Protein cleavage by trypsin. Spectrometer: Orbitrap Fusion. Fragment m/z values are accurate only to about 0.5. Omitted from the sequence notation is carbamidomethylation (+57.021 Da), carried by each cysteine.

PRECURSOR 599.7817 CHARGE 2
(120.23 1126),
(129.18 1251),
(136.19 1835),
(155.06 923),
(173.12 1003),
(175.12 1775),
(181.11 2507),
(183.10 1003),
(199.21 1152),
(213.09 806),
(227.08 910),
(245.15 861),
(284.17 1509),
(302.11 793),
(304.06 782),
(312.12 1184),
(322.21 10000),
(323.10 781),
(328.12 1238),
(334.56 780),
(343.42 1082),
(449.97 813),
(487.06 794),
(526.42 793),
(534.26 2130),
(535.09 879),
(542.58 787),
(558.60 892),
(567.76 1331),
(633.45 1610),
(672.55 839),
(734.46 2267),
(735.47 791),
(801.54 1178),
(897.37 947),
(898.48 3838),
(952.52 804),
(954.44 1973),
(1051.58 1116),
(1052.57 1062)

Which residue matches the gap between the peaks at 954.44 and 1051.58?
The match is proline (P): gap 97.14, residue mass 97.05.

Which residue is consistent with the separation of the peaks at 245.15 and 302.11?
That is a gap of 56.96, so it matches glycine (G) (residue mass 57.02).

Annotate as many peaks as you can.
y1: 175.12
y2: 322.21
y4: 534.26
y5: 633.45
y6: 734.46
y7: 897.37
y8: 954.44
y9: 1051.58
y9²⁺: 526.42
b2: 245.15
b3: 302.11
y2-H2O: 304.06
b2-H2O: 227.08
b3-H2O: 284.17
immonium F: 120.23
immonium Y: 136.19
y4 13C: 535.09
y6 13C: 735.47

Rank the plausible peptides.
1) M(+15.99)PGYTVPDFR - 99%